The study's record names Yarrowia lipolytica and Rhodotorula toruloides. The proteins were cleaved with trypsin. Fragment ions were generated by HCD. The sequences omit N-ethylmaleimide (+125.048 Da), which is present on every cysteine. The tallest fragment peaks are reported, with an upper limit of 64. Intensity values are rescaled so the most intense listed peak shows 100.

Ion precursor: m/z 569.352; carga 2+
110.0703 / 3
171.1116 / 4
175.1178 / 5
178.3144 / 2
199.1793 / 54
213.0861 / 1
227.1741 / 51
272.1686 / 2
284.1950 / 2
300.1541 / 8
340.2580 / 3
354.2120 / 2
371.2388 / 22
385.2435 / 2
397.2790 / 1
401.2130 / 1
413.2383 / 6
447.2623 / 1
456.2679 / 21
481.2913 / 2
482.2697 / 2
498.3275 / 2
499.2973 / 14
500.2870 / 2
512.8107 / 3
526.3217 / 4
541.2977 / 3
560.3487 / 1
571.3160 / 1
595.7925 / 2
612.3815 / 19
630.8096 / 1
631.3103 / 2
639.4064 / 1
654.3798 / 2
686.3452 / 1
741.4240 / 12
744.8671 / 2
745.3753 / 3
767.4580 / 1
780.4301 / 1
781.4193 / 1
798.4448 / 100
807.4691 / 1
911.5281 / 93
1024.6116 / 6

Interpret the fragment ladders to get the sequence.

The precursor ion (m/z 569.352, charge 2+) has a neutral mass of 1136.689 Da.

y series read C-terminus first; origin at water plus a proton (19.018):
y1 175.1178: +156.1000 = R
y3 371.2388: +196.1210 = a gap consistent with P + V
y4 499.2973: +128.0585 = Q
y5 612.3815: +113.0842 = L/I
y6 741.4240: +129.0425 = E
y7 798.4448: +57.0208 = G
y8 911.5281: +113.0833 = L/I
y9 1024.6116: +113.0835 = L/I
Mass difference, last y ion to MH+: 113.09 = L/I

b ions read from the N-terminal end; the starting point is a proton (1.007):
b2 227.1741: +226.1668 = perhaps L/I + L/I
b3 340.2580: +113.0839 = L/I
b4 397.2790: +57.0210 = G
b5 526.3217: +129.0427 = E
b6 639.4064: +113.0847 = L/I
b7 767.4580: +128.0516 = Q
Whole peptide (MH+, less water) minus the last b ion: 352.23 = residues not identified by this step

Reading, N- to C-terminus: LLLGELQ[196.1210]R (unresolved stretches are given as masses). L is written for L/I.

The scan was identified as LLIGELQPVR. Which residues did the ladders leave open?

196.1210 Da is PV, whose residues add up to 196.121.
The whole peptide comes to 1136.692 Da, against 1136.689 measured.

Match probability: 0.99
Annotation: 171.1116: int. IG | 175.1178: y1 | 199.1793: a2 | 227.1741: b2 | 284.1950: int. LIG | 300.1541: int. IGE | 340.2580: b3 | 354.2120: y3-NH3 | 371.2388: y3 | 397.2790: b4 | 413.2383: int. LIGE | 447.2623: y8-H2O++ | 456.2679: y8++ | 482.2697: y4-NH3 | 498.3275: a5 | 499.2973: y4 | 512.8107: y9++ | 526.3217: b5 | 560.3487: parent-H2O++ | 612.3815: y5 | 639.4064: b6 | 741.4240: y6 | 767.4580: b7 | 780.4301: y7-H2O | 781.4193: y7-NH3 | 798.4448: y7 | 911.5281: y8 | 1024.6116: y9